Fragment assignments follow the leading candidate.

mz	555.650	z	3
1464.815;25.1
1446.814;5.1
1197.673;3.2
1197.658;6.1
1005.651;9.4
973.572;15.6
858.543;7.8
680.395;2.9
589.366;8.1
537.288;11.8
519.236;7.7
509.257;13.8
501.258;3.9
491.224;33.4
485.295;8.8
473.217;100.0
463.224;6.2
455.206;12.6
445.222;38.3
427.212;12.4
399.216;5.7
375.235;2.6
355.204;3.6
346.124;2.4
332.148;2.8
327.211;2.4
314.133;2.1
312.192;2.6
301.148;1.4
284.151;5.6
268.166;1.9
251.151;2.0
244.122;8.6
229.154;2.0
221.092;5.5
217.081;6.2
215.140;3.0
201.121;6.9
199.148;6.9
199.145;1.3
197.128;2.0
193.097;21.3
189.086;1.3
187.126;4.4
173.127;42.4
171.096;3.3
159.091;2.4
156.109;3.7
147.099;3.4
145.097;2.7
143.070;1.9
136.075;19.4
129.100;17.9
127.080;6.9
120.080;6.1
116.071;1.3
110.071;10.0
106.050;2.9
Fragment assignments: {"110.071": "imm(H)", "173.127": "a2", "201.121": "b2", "268.166": "internal-IGP", "375.235": "y3", "589.366": "y5", "858.543": "y8", "973.572": "y9", "1197.658": "y11", "1446.814": "y14-H2O", "1464.815": "y14"}
Candidate peptides:
#1 SIGPLSHN(+0.98)GLVTLSLR [75%]
#2 anything else [25%]

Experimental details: The proteins were cleaved with trypsin.